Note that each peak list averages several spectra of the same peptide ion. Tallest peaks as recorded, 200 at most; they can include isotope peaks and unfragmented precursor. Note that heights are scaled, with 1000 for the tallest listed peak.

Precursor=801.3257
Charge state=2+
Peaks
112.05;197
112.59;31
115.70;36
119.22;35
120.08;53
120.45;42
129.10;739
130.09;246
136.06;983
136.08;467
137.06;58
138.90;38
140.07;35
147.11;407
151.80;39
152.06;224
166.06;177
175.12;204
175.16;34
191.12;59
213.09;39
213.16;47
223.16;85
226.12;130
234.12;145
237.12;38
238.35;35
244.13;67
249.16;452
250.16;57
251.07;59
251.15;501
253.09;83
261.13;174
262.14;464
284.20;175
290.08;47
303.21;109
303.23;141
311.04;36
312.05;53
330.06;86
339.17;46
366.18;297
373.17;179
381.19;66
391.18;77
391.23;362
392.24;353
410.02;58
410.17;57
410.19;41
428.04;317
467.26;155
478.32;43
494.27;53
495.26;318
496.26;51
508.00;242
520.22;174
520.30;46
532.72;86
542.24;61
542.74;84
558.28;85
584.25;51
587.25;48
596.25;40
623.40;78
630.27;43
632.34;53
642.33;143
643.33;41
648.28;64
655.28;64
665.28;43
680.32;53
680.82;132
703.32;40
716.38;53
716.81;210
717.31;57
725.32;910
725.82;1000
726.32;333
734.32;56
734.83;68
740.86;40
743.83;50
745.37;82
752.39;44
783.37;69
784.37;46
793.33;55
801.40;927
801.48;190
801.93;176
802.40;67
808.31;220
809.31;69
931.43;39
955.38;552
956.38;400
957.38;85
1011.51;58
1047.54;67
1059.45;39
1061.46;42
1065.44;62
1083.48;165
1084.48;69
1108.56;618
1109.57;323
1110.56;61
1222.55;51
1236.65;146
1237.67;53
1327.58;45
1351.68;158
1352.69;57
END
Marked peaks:
y1 147.11
y2 262.14
y3 391.18
y4 520.22
y5 648.28
y6 808.31
y7 955.38
y8 1083.48
y8^2+ 542.24
y1-H2O 129.10
y1-NH3 130.09
y2-H2O 244.13
y3-H2O 373.17
y5-H2O 630.27
F immonium 120.08
Y immonium 136.08
y6 isotope 809.31
y7 isotope 956.38
y7 2nd isotope 957.38
y8 isotope 1084.48
Top hit: (+162.05)-Y(+79.97)IKFC(+57.02)QEEDK
Reliability: 99%
Modified residues: a hexose on the N-terminus, phosphorylation on Y1 and carbamidomethylation on C5
Chemical formula: C66H101N14O28PS
Calculated monoisotopic mass: 1600.6368 Da
Backbone bonds with an ion: 8 of 9
Source protein: Fructose-1,6-bisphosphatase class 1 (fbp, P0A993)
Residues: 220-229

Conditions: Origin (species): Escherichia coli. For these spectra the fragmentation method was HCD.